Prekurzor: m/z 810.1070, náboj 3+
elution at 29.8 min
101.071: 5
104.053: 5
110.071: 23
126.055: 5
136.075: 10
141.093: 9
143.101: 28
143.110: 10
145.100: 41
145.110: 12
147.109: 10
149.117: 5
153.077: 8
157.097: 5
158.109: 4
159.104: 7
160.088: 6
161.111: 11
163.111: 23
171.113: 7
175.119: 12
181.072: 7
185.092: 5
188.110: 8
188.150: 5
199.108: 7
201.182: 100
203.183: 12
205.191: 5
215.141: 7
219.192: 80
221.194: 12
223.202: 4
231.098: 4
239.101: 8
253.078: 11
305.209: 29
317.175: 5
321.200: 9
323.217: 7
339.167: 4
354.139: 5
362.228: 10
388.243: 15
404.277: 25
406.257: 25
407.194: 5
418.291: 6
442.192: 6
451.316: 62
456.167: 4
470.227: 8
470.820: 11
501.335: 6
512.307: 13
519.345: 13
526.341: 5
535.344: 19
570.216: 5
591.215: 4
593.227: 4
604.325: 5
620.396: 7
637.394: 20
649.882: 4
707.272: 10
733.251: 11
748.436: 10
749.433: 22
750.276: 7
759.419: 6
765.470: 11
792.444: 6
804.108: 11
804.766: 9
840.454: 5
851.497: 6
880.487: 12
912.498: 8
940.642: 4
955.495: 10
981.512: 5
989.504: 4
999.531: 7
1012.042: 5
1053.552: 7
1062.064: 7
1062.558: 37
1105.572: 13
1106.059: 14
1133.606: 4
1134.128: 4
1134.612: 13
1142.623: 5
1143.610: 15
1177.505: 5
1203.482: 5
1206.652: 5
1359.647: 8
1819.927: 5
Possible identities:
- [+304.2054]-TITEYSMNDEGK[+304.2054]K[+304.2054] (0.99)
Modified residues: an iTRAQ 8-plex tag on the N-terminus, an iTRAQ 8-plex tag on K12 and an iTRAQ 8-plex tag on K13
Elemental formula: C84[13C]21H174N25[15N]3O34S
Monoisotopic mass: 2427.3084 Da
Precursor mass error: -3.8 ppm
Share of listed intensity explained: 22%
Bond coverage: 10 of 12
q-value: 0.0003
Protein: Eukaryotic translation initiation factor 3 subunit G (C7M84_022326, A0A3R7QN85)
Residues: 37-49
Organism: Penaeus vannamei
Assigned peaks:
451.316: y1
940.642: y3
470.820: y3++
535.344: y4++
649.882: y6++
840.454: y9++
955.495: y11++
1012.042: y12++
406.257: b1
519.345: b2
620.396: b3
749.433: b4
912.498: b5
999.531: b6
1359.647: b9
989.504: b12++
526.341: y4-H2O++
501.335: b2-H2O
981.512: b6-H2O
804.108: precursor-H2O+++
104.053: immonium M
136.075: immonium Y

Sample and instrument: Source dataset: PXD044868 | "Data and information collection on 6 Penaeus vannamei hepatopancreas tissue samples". Sampled organism(s): Penaeus vannamei. Sample conditions: material: hepatopancreas; treatment: white spot syndrome virus infection; time: 12 h post infection. The protease here was trypsin. The spectra were recorded on Q Exactive HF.